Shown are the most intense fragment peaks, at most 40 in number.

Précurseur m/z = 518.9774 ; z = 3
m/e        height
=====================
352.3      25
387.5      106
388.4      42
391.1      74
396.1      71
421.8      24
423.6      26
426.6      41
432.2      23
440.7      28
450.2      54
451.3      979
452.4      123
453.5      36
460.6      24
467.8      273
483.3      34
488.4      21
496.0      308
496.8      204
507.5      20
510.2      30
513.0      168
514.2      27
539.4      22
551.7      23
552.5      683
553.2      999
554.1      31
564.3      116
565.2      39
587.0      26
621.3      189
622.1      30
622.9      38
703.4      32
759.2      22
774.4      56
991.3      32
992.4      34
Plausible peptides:
1) [iTRAQ8plex]-AVVEAC[Carbamidomethyl]GLK[iTRAQ8plex] (near certain, 99%)
Precursor error: +2.8 ppm | Matched intensity: 68% | Bonds covered: 5 of 8 | From protein: ATP-dependent bile acid permease (YBT1, P32386) | Residues: 806-814 | Organism: Saccharomyces cerevisiae | Neutral mass: 1553.910 Da | Stretches of unproven order: A1-E4
Marked peaks: 553.2 = b_8(2+), 451.3 = y_1, 496.0 = b_7(2+), 467.8 = b_6(2+), 621.3 = y_3, 513.0 = parent-18(3+), 452.4 = y_1+i, 564.3 = y_2, 387.5 = b_5(2+), 391.1 = y_4(2+), 774.4 = b_5, 426.6 = y_5(2+), 565.2 = y_2+i, 703.4 = b_4

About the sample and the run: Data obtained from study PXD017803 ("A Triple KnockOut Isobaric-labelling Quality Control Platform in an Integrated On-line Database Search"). Derived from Saccharomyces cerevisiae. Digest: trypsin. Precursors were fragmented using CID. The fragment scans are low resolution (about ±0.5 m/z).